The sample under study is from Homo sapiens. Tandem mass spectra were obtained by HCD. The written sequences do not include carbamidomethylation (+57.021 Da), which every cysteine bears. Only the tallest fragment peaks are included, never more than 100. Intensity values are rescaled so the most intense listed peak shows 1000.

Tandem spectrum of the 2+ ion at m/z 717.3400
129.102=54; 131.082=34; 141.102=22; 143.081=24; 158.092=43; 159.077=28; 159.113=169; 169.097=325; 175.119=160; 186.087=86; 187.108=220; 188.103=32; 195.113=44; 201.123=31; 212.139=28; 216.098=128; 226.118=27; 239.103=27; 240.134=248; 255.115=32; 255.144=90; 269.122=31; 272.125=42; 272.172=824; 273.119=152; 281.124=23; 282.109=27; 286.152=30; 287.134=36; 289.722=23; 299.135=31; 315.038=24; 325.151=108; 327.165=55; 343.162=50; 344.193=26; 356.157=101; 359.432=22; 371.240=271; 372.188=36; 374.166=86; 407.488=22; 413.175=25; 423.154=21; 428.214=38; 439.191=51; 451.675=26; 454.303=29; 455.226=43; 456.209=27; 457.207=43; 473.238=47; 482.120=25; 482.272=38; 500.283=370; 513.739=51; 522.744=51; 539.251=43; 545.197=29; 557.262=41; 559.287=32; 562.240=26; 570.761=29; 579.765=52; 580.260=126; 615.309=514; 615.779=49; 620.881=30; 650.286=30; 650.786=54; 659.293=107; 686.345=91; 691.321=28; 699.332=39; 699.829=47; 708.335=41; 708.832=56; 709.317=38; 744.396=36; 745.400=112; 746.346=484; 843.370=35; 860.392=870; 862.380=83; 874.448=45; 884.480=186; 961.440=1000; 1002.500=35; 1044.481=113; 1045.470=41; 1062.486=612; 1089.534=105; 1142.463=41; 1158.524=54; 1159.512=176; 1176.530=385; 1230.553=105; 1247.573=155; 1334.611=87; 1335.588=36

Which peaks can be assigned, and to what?
ion	m/z
y1	175.119
y2	272.172
y3	371.240
y4	500.283
y5	615.309
y6	746.346
y7	860.392
y8	961.440
y9	1062.486
y10	1176.530
y11	1247.573
y12	1334.611
b2	187.108
b4	372.188
b5	473.238
y1-NH3	158.092
y2-NH3	255.144
y4-H2O	482.272
y7-NH3	843.370
y9-H2O	1044.481
y9-NH3	1045.470
y9-H2O++	522.744
y10-H2O	1158.524
y10-NH3	1159.512
y10-H2O++	579.765
y10-NH3++	580.260
y11-NH3	1230.553
y11-NH3++	615.779
y12-NH3++	659.293
b2-H2O	169.097
b3-H2O	240.134
b5-H2O	455.226
b5-NH3	456.209
a2	159.113
a4	344.193
precursor-H2O++	708.335
precursor-NH3++	708.832
internal SA-CO	131.082
internal SA	159.077
internal AN	186.087
internal NT-CO	188.103
internal NT	216.098
internal ANT-H2O	269.122
internal SAN	273.119
internal ANT	287.134
internal SANT	374.166

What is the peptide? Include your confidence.
1. VSANTTNMDEVPR, confident